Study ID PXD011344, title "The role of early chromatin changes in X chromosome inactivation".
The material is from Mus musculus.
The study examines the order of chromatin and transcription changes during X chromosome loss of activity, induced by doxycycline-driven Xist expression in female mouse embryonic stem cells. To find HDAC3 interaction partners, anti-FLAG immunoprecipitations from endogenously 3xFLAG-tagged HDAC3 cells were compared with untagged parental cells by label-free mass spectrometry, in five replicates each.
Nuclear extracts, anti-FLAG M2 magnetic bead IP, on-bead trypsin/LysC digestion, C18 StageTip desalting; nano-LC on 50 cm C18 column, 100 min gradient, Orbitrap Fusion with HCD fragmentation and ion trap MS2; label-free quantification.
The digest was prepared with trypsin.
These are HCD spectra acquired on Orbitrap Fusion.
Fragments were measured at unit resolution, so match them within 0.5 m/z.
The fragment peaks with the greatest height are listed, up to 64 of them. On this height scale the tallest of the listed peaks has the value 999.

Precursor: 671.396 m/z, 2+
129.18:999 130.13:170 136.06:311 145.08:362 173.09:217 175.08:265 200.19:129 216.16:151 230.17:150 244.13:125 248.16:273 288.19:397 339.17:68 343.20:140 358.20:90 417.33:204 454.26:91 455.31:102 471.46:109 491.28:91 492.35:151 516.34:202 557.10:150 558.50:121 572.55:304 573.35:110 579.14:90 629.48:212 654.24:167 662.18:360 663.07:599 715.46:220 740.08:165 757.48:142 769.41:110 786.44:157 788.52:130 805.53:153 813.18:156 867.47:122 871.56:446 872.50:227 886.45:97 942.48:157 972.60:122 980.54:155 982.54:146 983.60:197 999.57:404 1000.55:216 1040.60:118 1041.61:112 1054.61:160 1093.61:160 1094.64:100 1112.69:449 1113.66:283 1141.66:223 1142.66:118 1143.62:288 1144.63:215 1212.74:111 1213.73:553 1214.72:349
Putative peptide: KTLQNQLVELR [0.99]
Modified residues: none; Molecular formula: C58H104N18O18; Share of listed intensity explained: 41%; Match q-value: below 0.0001; Protein match: Microtubule-actin cross-linking factor 1, isoforms 1/2/3/4 (Macf1, Q9QXZ0); Residues: 4835-4845; Species: Mus musculus; Measured neutral mass: 1340.777 Da; Stretches of unproven order: none
Labelled peaks:
mz,ion
175.08,y1
230.17,b2
288.19,y2
343.20,b3
417.33,y3
454.26,b4-17
471.46,b4
516.34,y4
557.10,y9^2
629.48,y5
662.18,precursor-18^2
757.48,y6
871.56,y7
872.50,y7+i
982.54,y8-17
999.57,y8
1000.55,y8+i
1054.61,b9
1112.69,y9
1113.66,y9+i
1213.73,y10
1214.72,y10+i